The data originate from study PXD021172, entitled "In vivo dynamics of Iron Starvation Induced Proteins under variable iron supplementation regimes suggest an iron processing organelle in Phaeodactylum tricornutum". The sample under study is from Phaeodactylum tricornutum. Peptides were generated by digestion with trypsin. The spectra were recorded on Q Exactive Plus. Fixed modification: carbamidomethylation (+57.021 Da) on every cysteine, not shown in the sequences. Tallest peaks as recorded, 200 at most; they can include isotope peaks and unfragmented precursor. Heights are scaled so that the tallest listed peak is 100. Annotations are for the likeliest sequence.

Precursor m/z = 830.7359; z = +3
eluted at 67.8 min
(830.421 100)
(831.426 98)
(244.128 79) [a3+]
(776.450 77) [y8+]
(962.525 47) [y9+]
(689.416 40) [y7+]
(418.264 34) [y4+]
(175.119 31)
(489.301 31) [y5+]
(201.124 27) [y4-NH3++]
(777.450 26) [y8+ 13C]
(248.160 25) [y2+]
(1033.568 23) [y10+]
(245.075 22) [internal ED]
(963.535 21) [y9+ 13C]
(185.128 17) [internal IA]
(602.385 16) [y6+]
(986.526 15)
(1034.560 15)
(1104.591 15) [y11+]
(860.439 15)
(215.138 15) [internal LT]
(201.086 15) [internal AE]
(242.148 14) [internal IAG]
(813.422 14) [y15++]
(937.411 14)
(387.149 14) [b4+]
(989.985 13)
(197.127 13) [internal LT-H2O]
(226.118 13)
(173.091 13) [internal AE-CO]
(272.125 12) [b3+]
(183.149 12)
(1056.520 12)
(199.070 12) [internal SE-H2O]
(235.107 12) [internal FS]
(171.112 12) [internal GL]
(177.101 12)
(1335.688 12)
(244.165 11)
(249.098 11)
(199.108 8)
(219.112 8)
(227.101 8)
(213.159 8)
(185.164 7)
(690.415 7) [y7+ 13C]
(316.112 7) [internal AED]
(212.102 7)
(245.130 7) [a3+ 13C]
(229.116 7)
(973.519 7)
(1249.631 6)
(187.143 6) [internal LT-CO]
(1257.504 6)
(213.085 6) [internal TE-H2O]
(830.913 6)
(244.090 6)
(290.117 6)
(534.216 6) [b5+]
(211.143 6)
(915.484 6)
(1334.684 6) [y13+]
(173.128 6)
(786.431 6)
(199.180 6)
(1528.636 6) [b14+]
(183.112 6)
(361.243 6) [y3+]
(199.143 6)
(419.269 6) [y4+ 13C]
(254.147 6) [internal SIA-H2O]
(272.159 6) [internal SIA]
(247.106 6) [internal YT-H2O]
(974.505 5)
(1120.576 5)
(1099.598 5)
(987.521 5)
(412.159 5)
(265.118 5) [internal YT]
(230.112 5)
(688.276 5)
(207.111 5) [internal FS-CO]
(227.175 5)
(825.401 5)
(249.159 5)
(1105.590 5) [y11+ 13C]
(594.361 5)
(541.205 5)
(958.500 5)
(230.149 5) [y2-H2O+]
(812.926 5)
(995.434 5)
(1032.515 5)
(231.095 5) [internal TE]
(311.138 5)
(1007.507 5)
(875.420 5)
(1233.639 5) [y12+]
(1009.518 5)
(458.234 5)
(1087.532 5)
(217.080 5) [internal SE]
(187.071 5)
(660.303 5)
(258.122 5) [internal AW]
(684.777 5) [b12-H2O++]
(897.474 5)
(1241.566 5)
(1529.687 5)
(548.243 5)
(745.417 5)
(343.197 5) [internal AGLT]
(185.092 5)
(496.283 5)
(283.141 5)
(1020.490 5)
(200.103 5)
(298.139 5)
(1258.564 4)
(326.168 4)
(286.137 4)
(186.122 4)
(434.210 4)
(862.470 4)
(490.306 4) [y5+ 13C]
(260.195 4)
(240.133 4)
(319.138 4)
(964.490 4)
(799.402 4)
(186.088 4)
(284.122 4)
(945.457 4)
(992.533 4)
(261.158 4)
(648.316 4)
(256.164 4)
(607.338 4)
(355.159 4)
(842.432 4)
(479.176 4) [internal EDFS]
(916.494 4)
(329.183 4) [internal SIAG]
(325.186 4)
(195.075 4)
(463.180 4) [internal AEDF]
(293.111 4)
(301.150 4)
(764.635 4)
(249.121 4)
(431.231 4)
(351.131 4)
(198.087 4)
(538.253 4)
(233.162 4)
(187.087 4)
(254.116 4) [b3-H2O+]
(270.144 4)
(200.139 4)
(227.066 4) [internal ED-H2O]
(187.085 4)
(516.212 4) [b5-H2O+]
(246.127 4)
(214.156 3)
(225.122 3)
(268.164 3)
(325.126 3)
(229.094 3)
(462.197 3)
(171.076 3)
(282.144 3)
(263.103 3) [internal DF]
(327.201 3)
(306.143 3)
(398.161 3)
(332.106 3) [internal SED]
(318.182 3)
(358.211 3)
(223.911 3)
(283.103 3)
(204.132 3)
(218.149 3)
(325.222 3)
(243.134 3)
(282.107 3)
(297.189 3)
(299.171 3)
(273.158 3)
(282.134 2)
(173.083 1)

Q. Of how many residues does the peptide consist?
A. The peptide is 23 residues long.

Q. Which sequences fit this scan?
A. AAEDFSEDKYTEAAWSSIAGLTK
Conf.: fairly high
Other contenders: none found

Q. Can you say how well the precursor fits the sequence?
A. The m/z should be 830.7272 in theory, so the error is +10.5 ppm.